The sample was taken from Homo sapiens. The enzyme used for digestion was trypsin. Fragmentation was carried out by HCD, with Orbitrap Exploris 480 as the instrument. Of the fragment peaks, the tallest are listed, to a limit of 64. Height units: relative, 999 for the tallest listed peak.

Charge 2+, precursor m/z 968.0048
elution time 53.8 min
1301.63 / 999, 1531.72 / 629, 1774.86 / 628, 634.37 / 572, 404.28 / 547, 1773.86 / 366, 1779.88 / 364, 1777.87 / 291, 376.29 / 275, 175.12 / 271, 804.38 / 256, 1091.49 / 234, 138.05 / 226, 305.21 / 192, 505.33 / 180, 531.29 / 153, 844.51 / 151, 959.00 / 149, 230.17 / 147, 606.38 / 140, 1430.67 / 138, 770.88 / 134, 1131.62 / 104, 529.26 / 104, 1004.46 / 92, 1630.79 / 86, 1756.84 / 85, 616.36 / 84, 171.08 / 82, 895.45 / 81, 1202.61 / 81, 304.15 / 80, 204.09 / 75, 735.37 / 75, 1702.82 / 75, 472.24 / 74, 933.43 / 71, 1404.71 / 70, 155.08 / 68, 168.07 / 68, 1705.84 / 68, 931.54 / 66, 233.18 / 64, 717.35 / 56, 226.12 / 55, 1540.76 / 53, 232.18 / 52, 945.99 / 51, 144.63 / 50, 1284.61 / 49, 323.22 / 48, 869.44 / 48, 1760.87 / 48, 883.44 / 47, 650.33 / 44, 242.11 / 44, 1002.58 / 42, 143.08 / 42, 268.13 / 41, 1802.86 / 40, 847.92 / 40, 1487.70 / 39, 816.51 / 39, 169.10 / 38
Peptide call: [TMTpro]-VTEPISAESGEQVER [near certain]
Monoisotopic mass: 1933.9917 Da | Precursor error: +1.7 ppm | Explained intensity: 58% | Backbone bonds with an ion: 10 of 14 | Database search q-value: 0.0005 | Source protein: Apolipoprotein L1 (APOL1, O14791) | Position in protein: 306-320 | Taxon: Homo sapiens | Measured neutral mass: 1933.995 Da
Explained peaks: [(175.12, "y1"), (531.29, "y4"), (717.35, "y6"), (804.38, "y7"), (933.43, "y8"), (1004.46, "y9"), (1091.49, "y10"), (1301.63, "y12"), (1430.67, "y13"), (1531.72, "y14"), (404.28, "b1"), (505.33, "b2"), (634.37, "b3"), (844.51, "b5"), (931.54, "b6"), (1002.58, "b7"), (1131.62, "b8"), (1404.71, "b11"), (1760.87, "b14"), (1284.61, "y12-NH3"), (616.36, "b3-H2O"), (376.29, "a1"), (606.38, "a3"), (816.51, "a5"), (959.00, "precursor-H2O++"), (305.21, "whole tag")]